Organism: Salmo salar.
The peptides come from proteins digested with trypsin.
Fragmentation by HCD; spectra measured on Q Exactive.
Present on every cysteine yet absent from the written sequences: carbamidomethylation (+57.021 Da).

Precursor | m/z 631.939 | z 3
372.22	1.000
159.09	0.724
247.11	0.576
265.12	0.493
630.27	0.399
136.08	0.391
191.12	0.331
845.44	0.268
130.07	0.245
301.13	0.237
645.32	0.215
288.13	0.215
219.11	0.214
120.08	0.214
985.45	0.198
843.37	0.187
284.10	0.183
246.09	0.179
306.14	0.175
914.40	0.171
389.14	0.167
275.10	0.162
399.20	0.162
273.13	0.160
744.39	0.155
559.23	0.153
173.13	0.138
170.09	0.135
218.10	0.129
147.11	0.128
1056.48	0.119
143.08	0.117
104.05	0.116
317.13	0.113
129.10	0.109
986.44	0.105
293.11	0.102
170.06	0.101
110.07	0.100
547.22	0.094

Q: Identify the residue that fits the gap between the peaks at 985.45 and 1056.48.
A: The step is 71.03; alanine (A) has residue mass 71.04 and matches it.

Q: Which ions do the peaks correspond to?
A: y1 at 147.11, y3 at 399.20, y4 at 559.23, y5 at 630.27, y7 at 843.37, y8 at 914.40, y9 at 985.45, y10 at 1056.48, b2 at 293.11, y1-H2O at 129.10, b2-H2O at 275.10, b3-H2O at 389.14, a2 at 265.12, internal AA at 143.08, internal NM-CO at 218.10, internal NM at 246.09, internal NW-CO at 273.13, internal NW at 301.13, internal NMA at 317.13, M immonium at 104.05, H immonium at 110.07, Y immonium at 136.08, W immonium at 159.09

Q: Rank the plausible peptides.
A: EYNWNMAAANVACHDK
Probability correct: 99%
Other contenders: none
Further peaks fit a co-eluting peptide: AFSLTVTGDPGAK, 2+, precursor 632.33. Ions: b2 at 219.11, b3 at 306.14, y4 at 372.22, y7 at 645.32, y8 at 744.39, y9 at 845.44